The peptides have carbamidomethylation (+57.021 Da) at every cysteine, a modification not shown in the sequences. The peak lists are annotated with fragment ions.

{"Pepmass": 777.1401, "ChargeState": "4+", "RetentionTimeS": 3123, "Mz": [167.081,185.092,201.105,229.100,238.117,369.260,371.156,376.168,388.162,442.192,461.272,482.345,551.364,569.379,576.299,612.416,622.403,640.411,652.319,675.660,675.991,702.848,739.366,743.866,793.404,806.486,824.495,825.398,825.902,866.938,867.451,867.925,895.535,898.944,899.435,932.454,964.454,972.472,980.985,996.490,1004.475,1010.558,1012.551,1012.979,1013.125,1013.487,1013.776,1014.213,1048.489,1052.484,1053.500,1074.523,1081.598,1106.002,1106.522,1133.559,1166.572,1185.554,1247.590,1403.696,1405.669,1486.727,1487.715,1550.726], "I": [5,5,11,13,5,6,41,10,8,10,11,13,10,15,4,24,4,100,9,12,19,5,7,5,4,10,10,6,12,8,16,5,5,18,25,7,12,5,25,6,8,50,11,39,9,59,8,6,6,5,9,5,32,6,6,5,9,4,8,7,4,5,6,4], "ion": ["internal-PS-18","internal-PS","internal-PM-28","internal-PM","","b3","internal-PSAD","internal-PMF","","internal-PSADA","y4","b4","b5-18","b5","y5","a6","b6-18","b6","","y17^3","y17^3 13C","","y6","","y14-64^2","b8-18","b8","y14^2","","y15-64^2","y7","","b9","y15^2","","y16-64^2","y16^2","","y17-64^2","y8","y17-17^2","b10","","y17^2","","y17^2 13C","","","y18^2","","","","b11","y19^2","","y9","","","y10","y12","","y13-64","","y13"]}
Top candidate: RVIISAPSADAPMFVM(+15.99)GVNHEKYDNSLK, high
PTMs: oxidation on M16
Calculated mass: 3104.5423 Da
Error: -3.5 ppm
Backbone bonds with an ion: 20 of 27
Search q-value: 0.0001
Neutral mass: 3104.531 Da

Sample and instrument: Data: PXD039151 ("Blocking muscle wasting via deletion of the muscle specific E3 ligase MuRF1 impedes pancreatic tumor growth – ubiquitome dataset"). Sample from Mus musculus. Experimental condition: material: tibialis anterior muscle (pooled); extract: diGly (K-ε-GG) ubiquitin remnant peptide enrichment. Enzyme: trypsin. Fragmentation by HCD; spectra measured on Orbitrap Fusion Lumos.